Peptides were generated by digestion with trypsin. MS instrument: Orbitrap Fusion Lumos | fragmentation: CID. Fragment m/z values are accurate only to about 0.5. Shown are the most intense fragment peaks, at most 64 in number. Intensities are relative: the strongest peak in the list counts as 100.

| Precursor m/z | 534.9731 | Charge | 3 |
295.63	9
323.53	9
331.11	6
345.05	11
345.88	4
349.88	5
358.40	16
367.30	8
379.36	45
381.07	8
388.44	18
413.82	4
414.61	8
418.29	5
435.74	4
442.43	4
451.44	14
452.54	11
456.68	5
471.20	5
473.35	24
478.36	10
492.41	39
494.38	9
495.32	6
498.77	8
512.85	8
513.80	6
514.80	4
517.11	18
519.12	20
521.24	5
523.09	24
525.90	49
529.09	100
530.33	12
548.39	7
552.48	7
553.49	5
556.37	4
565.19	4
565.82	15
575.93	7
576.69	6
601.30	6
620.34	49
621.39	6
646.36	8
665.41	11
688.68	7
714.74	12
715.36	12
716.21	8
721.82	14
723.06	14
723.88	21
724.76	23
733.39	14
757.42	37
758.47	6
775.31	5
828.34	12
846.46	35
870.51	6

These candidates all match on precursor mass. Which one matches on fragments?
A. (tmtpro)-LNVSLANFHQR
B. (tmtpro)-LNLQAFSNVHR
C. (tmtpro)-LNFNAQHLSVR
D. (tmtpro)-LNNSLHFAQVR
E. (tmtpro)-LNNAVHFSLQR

Chosen: D ((tmtpro)-LNNSLHFAQVR). Matched ions (b and y): 2 for A, 2 for B, 5 for C, 15 for D and 3 for E.

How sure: near certain, 99%
Peak identities:
- prec-H2O+++, 529.09
- y5+, 620.34
- y6++, 379.36
- b6++, 492.41
- y6+, 757.42
- b5+, 846.46
- y4+, 473.35
- b7++, 565.82
- b4+, 733.39
- b10++, 714.74
- b9++, 665.41
- b3+, 646.36
- y6+ M+1, 758.47
- y5+ M+1, 621.39
- b8++, 601.30
- y7+, 870.51
- b1+, 418.29
- y7++, 435.74